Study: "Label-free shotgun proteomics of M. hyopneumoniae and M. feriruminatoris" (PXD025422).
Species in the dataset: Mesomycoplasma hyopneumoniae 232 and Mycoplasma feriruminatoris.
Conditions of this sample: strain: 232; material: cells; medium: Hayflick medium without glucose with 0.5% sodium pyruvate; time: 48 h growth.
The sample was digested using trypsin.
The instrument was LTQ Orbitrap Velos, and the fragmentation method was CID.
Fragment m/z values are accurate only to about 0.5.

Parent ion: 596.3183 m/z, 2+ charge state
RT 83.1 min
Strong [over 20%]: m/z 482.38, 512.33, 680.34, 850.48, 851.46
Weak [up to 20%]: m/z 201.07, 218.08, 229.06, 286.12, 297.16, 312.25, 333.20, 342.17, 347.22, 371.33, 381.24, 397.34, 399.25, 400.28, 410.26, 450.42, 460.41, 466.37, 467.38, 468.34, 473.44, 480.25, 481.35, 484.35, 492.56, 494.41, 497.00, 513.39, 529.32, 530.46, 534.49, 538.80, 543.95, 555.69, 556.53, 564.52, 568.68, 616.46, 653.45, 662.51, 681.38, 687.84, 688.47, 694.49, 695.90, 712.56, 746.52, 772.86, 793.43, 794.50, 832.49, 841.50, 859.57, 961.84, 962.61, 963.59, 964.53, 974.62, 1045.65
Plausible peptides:
#1 DLLGLSLM(ox)DAK | 0.99
Mods: oxidation on M8
Monoisotopic mass: 1190.6217 Da
Mass error: +0.3 ppm
Matched intensity: 83%
Backbone bonds with an ion: 9 of 10
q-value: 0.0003
Protein: Large ribosomal subunit protein bL12 (rplL, Q5ZZS0)
Organism: Mesomycoplasma hyopneumoniae
Labelled peaks:
| m/z | ion |
|---|---|
| 218.08 | y(2) +AK |
| 333.20 | y(3) +D |
| 480.25 | y(4) +M(ox) |
| 297.16 | y(5)++ +L |
| 680.34 | y(6) +S |
| 793.43 | y(7) +L |
| 397.34 | y(7)++ |
| 850.48 | y(8) +G |
| 963.59 | y(9) +L |
| 482.38 | y(9)++ |
| 229.06 | b(2) +DL |
| 342.17 | b(3) +L |
| 399.25 | b(4) +G |
| 512.33 | b(5) +L |
| 712.56 | b(7) +SL |
| 859.57 | b(8) +M(ox) |
| 1045.65 | b(10) +DA |
| 832.49 | y(8)-H2O |
| 381.24 | b(4)-H2O |
| 494.41 | b(5)-H2O |
| 694.49 | b(7)-H2O |
| 841.50 | b(8)-H2O |
| 371.33 | a(4) |
| 484.35 | a(5) |
| 201.07 | a(2) or y(2)-NH3 |
| 400.28 | b(4) 13C |
| 481.35 | y(4) 13C |
| 513.39 | b(5) 13C |
| 681.38 | y(6) 13C |
| 794.50 | y(7) 13C |
| 851.46 | y(8) 13C |
| 964.53 | y(9) 13C |